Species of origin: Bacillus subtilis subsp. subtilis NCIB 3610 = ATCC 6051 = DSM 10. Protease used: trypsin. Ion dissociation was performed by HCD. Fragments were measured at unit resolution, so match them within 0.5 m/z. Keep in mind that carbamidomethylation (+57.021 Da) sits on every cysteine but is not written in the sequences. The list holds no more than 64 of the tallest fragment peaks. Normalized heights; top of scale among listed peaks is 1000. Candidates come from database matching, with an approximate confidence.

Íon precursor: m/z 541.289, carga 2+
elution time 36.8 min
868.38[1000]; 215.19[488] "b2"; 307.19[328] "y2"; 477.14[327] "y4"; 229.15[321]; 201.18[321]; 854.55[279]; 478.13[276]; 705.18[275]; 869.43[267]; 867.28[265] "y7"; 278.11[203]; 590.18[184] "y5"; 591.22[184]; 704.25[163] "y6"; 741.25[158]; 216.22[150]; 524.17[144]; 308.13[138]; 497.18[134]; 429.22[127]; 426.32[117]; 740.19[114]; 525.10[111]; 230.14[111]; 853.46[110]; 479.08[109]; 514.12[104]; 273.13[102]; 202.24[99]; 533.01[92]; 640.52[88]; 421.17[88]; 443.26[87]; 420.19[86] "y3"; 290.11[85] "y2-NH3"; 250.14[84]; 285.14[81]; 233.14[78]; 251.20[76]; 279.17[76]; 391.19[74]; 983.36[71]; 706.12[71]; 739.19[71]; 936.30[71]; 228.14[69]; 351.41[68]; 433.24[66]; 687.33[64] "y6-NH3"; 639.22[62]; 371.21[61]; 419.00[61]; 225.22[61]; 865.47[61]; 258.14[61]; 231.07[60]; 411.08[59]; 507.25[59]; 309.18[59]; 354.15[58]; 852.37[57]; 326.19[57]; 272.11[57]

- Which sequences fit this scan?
  TLYNIGLCK
Certainty: 99%